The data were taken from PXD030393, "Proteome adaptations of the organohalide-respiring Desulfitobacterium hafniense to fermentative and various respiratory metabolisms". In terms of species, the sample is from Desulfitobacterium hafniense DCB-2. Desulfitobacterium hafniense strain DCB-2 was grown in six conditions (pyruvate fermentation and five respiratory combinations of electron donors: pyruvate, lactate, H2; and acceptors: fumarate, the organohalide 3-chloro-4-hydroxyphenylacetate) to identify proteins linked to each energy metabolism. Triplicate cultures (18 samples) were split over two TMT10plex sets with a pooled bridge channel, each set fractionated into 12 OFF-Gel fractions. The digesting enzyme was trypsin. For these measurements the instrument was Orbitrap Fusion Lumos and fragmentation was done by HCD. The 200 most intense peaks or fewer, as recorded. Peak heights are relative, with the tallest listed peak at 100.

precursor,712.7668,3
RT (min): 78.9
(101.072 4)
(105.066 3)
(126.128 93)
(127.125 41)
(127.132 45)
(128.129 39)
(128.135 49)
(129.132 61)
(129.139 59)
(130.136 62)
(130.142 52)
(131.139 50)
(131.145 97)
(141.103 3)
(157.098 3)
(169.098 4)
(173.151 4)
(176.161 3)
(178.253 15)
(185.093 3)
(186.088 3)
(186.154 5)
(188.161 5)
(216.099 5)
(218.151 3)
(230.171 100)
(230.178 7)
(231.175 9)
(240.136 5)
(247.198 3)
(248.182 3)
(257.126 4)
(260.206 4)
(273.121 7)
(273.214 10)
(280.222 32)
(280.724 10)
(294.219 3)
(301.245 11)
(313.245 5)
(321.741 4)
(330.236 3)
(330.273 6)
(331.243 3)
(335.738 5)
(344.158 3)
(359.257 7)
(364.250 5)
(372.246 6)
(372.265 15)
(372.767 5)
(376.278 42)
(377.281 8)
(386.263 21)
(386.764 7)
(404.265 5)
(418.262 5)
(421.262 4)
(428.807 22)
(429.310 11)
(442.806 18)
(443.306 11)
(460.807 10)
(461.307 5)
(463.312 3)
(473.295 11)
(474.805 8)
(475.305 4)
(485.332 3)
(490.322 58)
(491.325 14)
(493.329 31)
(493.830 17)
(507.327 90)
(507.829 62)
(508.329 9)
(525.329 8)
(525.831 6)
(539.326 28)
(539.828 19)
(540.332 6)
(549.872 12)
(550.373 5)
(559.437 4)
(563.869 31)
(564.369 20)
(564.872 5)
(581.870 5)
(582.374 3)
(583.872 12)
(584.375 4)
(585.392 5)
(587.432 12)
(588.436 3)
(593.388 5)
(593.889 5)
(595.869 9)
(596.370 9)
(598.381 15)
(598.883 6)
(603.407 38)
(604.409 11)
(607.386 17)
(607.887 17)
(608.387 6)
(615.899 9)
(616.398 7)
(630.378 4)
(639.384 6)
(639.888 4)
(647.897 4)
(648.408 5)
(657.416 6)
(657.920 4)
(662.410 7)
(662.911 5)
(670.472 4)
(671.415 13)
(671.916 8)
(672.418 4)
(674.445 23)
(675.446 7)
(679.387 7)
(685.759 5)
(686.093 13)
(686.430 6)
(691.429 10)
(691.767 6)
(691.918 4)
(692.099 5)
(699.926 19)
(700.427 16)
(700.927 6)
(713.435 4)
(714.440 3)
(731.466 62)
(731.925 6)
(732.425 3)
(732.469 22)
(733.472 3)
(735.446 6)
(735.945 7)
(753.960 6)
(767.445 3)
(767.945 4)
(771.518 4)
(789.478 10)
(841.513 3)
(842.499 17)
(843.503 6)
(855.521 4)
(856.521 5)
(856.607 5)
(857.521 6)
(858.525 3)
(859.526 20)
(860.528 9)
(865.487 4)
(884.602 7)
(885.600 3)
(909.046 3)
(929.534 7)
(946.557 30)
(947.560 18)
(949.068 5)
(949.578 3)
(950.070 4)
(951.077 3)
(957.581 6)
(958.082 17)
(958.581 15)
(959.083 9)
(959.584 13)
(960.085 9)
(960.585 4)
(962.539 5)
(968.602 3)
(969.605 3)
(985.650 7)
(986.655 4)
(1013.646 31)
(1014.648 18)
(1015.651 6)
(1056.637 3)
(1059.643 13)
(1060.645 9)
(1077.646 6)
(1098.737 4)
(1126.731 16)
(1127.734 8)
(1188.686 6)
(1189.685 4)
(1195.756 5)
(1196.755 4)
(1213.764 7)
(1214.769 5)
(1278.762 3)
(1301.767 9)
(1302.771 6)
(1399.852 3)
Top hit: [TMT6plex]-K[TMT6plex]M[Oxidation]TLELSQGALNK[TMT6plex], 0.99
Formula: C85[13C]12H169N20[15N]3O27S
From protein: Chaperone protein ClpB (clpB, B8FXB9)
Organism: Desulfitobacterium hafniense
Neutral mass: 2135.279 Da
Peak identities: 376.278 y1 +K[TMT6plex], 490.322 y2 +N, 603.407 y3 +L, 674.445 y4 +A, 731.466 y5 +G, 859.526 y6 +Q, 946.557 y7 +S, 1059.643 y8 +L, 1188.686 y9 +E, 1301.767 y10 +L, 587.432 b1 +[TMT6plex]-K[TMT6plex], 294.219 b1^2, 418.262 b3^2 +M[Oxidation]T, 474.805 b4^2 +L, 1077.646 b5 +E, 539.326 b5^2, 595.869 b6^2 +L, 639.384 b7^2 +S, 731.925 b9^2 +QG, 767.445 b10^2 +A, 473.295 y2-NH3, 585.392 y3-H2O, 657.416 y4-NH3, 842.499 y6-NH3, 929.534 y7-NH3, 670.472 b2-CH4SO, 771.518 b3-CH4SO, 884.602 b4-CH4SO, 1013.646 b5-CH4SO, 1126.731 b6-CH4SO, 1213.764 b7-CH4SO, 630.378 b7-H2O^2, 559.437 a1, 691.429 precursor-CH4SO^3, 257.126 QGA internal, 273.121 SQG internal, 344.158 SQGA internal, 101.072 Imm-Q, 230.171 tag ion, 126.128 reporter ion, 127.125 reporter ion, 127.132 reporter ion, 128.129 reporter ion, 128.135 reporter ion, 129.132 reporter ion, 129.139 reporter ion, 130.136 reporter ion, 130.142 reporter ion, 131.139 reporter ion, 131.145 reporter ion, 231.175 tag ion+i, 377.281 y1+i, 475.305 b4^2+i, 491.325 y2+i, 539.828 b5^2+i, 540.332 b5^2+2i, 588.436 b1+i, 596.370 b6^2+i, 604.409 y3+i, 639.888 b7^2+i, 675.446 y4+i, 691.767 precursor-CH4SO^3+i, 692.099 precursor-CH4SO^3+2i, 732.425 b9^2+i, 732.469 y5+i, 733.472 y5+2i, 767.945 b10^2+i, 843.503 y6-NH3+i, 860.528 y6+i, 885.600 b4-CH4SO+i, 947.560 y7+i, 1014.648 b5-CH4SO+i, 1015.651 b5-CH4SO+2i, 1060.645 y8+i, 1127.734 b6-CH4SO+i, 1189.685 y9+i, 1214.769 b7-CH4SO+i, 1302.771 y10+i